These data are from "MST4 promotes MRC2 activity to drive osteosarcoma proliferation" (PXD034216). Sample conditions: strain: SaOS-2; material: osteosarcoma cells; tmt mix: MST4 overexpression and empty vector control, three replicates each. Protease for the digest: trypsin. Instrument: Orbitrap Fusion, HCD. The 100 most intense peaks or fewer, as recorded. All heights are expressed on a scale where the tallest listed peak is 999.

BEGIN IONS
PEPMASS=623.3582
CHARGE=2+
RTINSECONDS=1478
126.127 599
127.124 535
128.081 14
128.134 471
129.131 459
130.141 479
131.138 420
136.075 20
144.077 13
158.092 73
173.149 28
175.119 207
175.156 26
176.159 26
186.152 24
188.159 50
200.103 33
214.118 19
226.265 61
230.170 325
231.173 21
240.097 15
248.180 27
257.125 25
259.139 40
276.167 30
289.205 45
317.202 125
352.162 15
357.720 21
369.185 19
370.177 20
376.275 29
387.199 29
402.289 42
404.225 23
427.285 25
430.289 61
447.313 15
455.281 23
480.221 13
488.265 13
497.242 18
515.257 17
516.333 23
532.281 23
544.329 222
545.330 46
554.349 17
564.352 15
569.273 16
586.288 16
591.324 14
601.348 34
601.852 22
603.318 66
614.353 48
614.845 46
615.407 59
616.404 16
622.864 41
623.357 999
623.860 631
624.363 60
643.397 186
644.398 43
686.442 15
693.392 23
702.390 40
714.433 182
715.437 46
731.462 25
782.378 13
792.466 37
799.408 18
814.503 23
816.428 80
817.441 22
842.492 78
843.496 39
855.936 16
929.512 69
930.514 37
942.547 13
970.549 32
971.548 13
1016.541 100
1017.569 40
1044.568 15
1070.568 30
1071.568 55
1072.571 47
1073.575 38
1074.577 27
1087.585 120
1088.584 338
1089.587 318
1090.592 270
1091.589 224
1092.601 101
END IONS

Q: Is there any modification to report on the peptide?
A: Yes. Present: a TMT 6/10/11-plex tag on the N-terminus.

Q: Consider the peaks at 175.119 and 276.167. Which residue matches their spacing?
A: The residue mass of threonine (T) is 101.048, which matches the gap of 101.048.

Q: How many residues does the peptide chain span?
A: It contains 9 residues.

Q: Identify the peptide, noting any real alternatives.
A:
1) (tmt)-SLNVAQQTR, secure

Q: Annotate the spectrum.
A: 126.127 is tag reporter, 127.124 is tag reporter, 128.134 is tag reporter, 129.131 is tag reporter, 130.141 is tag reporter, 131.138 is tag reporter, 158.092 is y1-NH3, 175.119 is y1, 200.103 is internal-AQ, 214.118 is internal-NV, 230.170 is cleaved tag, 231.173 is cleaved tag M+1, 257.125 is internal-QQ, 259.139 is y2-NH3, 276.167 is y2, 289.205 is a1, 317.202 is b1, 387.199 is y3-NH3, 402.289 is a2, 404.225 is y3, 430.289 is b2, 515.257 is y4-NH3, 516.333 is a3, 532.281 is y4, 544.329 is b3, 545.330 is b3 M+1, 586.288 is y5-NH3, 603.318 is y5, 614.353 is p-H2O(2+), 614.845 is p-NH3(2+), 623.357 is p(2+), 623.860 is p(2+) M+1, 624.363 is p(2+) M+2, 643.397 is b4, 644.398 is b4 M+1, 686.442 is a5, 702.390 is y6, 714.433 is b5, 715.437 is b5 M+1, 799.408 is y7-NH3, 814.503 is a6, 816.428 is y7, 842.492 is b6, 843.496 is b6 M+1, 929.512 is y8, 930.514 is y8 M+1, 970.549 is b7, 971.548 is b7 M+1

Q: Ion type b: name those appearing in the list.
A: b1, b2, b3, b4, b5, b6 and b7.

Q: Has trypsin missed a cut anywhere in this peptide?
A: No.

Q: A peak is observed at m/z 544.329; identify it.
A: m/z 544.329 corresponds to b3, i.e. the first 3 residues (SLN), charge 1+.

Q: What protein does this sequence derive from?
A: Myotubularin-related protein 9 (MTMR9, Q96QG7), residues 238 to 246.